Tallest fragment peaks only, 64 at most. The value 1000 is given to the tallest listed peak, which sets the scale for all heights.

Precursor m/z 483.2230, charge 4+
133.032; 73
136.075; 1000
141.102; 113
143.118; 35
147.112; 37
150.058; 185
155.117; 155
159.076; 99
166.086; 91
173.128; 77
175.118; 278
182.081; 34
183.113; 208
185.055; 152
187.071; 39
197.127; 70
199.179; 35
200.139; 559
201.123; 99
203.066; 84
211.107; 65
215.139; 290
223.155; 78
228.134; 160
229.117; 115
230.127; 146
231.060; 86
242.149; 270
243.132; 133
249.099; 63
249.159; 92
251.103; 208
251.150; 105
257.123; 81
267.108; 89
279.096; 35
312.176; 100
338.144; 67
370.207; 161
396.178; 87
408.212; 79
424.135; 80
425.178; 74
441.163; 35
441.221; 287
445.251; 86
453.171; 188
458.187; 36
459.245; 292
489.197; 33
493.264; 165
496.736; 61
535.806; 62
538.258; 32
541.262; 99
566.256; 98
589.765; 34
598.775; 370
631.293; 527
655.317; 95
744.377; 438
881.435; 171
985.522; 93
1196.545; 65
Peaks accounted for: y1 at 175.118 | y2 at 312.176 | y3 at 459.245 | y3++ at 230.127 | y5 at 631.293 | y6 at 744.377 | y7 at 881.435 | y7++ at 441.221 | y9++ at 541.262 | y10 at 1196.545 | y10++ at 598.775 | y11++ at 655.317 | b2 at 228.134 | b4 at 458.187 | y8-H2O++ at 496.736 | y10-H2O++ at 589.765 | b4-NH3 at 441.163 | a2 at 200.139 | int DA-CO at 159.076 | int DA at 187.071 | int LD-CO at 201.123 | int DD-CO at 203.066 | int HL-CO at 223.155 | int LD at 229.117 | int DD at 231.060 | int EH-H2O at 249.099 | int DY-CO at 251.103 | int HL at 251.150 | int EH at 267.108 | int DY at 279.096 | int AEH at 338.144 | int DAEH at 453.171 | imm Y at 136.075
Interpretation: NLDDYIDAEHLGDFHR, probability 99%
Theoretical neutral mass: 1928.8653 Da
Error: -1.2 ppm
Share of listed intensity explained: 65%
Organism: Homo sapiens
Precursor neutral mass: 1928.863 Da
Residues whose order the peaks leave open: N1-L2, A8-E9, G12-D13

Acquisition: Sampled organism(s): Homo sapiens. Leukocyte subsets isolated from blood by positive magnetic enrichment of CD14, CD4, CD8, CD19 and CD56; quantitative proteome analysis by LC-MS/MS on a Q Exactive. Sample conditions: clinical group: rheumatoid arthritis; material: CD14+ monocytes; treatment: tocilizumab; time: 4 months; method: LC-MS/MS Q Exactive. Fragmentation technique: HCD.